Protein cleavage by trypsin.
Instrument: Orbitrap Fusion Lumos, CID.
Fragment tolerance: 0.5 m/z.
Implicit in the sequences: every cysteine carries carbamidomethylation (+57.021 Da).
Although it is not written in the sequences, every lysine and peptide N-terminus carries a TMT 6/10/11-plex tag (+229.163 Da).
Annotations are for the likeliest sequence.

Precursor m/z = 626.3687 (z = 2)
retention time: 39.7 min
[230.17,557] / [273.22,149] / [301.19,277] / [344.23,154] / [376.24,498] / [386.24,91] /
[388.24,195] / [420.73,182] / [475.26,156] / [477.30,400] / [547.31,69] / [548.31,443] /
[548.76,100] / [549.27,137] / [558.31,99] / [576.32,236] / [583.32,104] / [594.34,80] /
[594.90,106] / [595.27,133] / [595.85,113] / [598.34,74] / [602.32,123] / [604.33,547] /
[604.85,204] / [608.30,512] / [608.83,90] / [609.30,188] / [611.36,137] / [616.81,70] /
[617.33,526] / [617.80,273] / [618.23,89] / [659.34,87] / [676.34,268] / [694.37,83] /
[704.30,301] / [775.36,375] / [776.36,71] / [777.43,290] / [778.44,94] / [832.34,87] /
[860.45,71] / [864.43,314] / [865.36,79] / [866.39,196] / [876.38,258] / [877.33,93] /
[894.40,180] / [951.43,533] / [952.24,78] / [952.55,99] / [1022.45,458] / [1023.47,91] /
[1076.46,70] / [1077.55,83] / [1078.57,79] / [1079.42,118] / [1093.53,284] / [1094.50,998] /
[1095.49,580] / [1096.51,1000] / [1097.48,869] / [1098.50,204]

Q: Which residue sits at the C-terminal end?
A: Lysine (K)

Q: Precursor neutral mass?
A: 1250.723 Da = 2 × (m/z − 1.00728).

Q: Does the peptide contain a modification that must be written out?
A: No, there is none to report.

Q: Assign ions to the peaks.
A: 376.24: y1 +K, 477.30: y2 +T, 548.31: y3 +A, 676.34: y4 +Q, 777.43: y5 +T, 864.43: y6 +S, 951.43: y7 +S, 301.19: b1 +A, 388.24: b2 +S, 475.26: b3 +S, 576.32: b4 +T, 704.30: b5 +Q, 775.36: b6 +A, 876.38: b7 +T, 659.34: y4-NH3, 558.31: b4-H2O, 273.22: a1, 617.33: precursor-H2O^2, 776.36: b6 isotope, 778.44: y5 isotope, 865.36: y6 isotope, 877.33: b7 isotope, 952.24: y7 isotope

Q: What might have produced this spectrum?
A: ASSTQATK
Chance of being right: 0.99
Lower-ranked matches: none found

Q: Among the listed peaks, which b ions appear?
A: b1, b2, b3, b4, b5, b6 and b7.